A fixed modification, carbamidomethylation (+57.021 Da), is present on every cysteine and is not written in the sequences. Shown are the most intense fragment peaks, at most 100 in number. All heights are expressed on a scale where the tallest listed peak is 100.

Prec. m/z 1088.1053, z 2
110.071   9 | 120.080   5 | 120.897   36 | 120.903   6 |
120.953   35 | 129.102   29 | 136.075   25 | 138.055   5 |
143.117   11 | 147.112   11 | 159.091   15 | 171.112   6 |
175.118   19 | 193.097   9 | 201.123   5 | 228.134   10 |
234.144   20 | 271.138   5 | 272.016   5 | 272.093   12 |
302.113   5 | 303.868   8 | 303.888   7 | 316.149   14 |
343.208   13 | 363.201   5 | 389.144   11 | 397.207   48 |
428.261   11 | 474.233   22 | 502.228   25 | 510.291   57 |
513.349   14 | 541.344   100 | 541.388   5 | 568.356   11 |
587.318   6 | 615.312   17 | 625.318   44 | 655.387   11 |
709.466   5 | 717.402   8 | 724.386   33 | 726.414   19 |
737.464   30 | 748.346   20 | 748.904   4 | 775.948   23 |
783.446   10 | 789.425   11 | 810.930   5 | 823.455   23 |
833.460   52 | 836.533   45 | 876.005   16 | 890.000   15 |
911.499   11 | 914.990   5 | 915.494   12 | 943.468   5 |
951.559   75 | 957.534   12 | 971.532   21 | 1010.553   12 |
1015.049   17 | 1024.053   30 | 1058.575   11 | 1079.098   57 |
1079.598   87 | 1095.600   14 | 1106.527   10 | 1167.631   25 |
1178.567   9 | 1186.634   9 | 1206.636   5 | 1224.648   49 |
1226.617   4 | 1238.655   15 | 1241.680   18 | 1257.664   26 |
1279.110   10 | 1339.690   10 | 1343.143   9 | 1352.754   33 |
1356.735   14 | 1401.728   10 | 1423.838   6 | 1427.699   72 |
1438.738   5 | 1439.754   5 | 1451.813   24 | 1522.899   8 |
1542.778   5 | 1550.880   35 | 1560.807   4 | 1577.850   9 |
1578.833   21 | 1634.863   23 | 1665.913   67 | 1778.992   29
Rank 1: RISALPVVDESGKVVDIYSK (99%)
PTMs: none | Monoisotopic mass: 2174.1947 Da | Mass error: +0.6 ppm | Matched intensity: 60% | Backbone bonds with an ion: 15 of 19 | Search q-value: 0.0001 | Taxon: Homo sapiens | Residues the ladder does not order: R1-A4, P6-V7
Labelled peaks: 129.102 [y1-H2O], 136.075 [immonium Y], 147.112 [y1], 201.123 [internal IS], 234.144 [y2], 397.207 [y3], 428.261 [b4], 510.291 [y4], 513.349 [a5], 541.344 [b5], 625.318 [y5], 709.466 [a7], 717.402 [b14-H2O++], 724.386 [y6], 726.414 [b14++], 737.464 [b7], 775.948 [b15++], 823.455 [y7], 833.460 [b16++], 836.533 [b8], 890.000 [b17++], 951.559 [b9], 971.532 [b18++], 1015.049 [b19++], 1079.098 [prec-H2O++], 1079.598 [prec-NH3++], 1095.600 [y10], 1167.631 [b11], 1206.636 [b12-H2O], 1224.648 [b12], 1352.754 [b13], 1438.738 [y13], 1451.813 [b14], 1522.899 [a15], 1550.880 [b15], 1634.863 [y15], 1665.913 [b16], 1778.992 [b17]

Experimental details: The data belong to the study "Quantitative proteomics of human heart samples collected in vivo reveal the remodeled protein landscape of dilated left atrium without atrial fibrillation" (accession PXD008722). Taxonomy: Homo sapiens. Recorded for this sample: material: right atrium biopsy; clinical group: mitral valve regurgitation; fraction: 12. Proteolysis was carried out with trypsin. The spectra come from Q Exactive, and fragmentation was by HCD.